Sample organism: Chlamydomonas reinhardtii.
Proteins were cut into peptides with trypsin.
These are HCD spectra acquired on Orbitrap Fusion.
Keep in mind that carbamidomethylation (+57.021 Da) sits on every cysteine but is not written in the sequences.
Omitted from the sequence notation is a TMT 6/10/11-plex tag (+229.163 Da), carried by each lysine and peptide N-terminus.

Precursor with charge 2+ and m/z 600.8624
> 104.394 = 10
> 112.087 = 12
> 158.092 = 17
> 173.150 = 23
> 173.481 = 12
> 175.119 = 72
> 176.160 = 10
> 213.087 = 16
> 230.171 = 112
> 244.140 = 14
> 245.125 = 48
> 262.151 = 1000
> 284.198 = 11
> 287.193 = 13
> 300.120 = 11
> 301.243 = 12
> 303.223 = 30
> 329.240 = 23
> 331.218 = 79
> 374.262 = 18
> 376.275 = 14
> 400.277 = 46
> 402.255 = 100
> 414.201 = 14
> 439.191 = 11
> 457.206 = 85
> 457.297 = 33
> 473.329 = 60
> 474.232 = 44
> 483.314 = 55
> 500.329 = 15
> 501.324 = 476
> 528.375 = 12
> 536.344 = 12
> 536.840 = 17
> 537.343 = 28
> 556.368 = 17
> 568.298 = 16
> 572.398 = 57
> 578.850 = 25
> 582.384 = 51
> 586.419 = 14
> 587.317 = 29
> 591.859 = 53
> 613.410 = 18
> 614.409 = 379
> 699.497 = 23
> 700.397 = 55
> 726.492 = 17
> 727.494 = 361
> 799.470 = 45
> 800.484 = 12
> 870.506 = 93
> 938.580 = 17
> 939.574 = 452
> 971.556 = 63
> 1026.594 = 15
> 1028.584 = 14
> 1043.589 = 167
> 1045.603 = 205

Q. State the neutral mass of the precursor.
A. 1199.710 Da, which is the difference m/z − 1.00728 multiplied by 2.

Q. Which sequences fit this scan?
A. {"TAVLLPDSR": "confident, 99%"}

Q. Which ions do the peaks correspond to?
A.
112.09,imm R-NH3
158.09,y1-NH3
175.12,y1
213.09,int(PD)
230.17,intact tag
244.14,y2-H2O
245.13,y2-NH3
262.15,y2
284.20,int(AVL)
300.12,int(PDS)
303.22,a1
331.22,b1
374.26,a2
402.26,b2
457.21,y4-NH3
473.33,a3
474.23,y4
483.31,b3-H2O
501.32,b3
587.32,y5
591.86,precursor-H2O++
614.41,b4
699.50,a5
700.40,y6
727.49,b5
799.47,y7
870.51,y8
939.57,b7